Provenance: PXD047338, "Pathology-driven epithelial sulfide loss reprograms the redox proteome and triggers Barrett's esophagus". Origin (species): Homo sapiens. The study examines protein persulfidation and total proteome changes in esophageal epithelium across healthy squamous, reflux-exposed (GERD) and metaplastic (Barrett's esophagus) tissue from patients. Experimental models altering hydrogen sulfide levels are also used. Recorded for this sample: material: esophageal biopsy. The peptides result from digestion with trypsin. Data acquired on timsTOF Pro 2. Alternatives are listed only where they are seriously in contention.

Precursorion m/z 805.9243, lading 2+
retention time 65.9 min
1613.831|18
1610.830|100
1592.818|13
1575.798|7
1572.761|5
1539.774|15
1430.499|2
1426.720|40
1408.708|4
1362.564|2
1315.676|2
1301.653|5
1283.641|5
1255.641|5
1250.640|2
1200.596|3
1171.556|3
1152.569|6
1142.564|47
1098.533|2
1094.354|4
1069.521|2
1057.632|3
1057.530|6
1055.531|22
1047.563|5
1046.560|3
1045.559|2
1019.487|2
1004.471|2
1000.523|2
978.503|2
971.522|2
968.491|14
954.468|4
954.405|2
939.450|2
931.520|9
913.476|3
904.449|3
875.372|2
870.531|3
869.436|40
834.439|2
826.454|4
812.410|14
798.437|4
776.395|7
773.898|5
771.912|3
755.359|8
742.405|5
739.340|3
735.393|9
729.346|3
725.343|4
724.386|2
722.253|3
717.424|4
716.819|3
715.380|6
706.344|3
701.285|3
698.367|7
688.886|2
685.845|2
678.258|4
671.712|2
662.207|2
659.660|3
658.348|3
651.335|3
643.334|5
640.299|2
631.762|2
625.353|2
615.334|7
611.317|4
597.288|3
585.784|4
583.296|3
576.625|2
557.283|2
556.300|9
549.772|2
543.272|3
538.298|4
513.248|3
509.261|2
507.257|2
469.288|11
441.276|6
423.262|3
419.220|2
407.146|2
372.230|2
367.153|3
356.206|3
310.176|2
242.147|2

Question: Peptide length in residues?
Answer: Peptide length = 18 residues.

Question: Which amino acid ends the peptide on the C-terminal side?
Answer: Y (tyrosine).

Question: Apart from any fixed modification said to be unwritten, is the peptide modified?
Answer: The answer is no.

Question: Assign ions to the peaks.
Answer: 310.176 = y2; 423.262 = y3; 698.367 = y6; 812.410 = y8; 869.436 = y9; 968.491 = y10; 1055.531 = y11; 1142.564 = y12; 1255.641 = y13; 1426.720 = y16; 1539.774 = y17; 242.147 = b3; 556.300 = b7; 643.334 = b8; 742.405 = b9; 913.476 = b12; 1000.523 = b13; 1301.653 = b16; 715.380 = b17^2; 1408.708 = y16-H2O; 538.298 = b7-H2O; 724.386 = b9-H2O; 1069.521 = b14-H2O; 1283.641 = b16-H2O; 1610.830 = precursor

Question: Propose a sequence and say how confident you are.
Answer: AIGGGLSSVGGGSSTIKY
How sure: 99%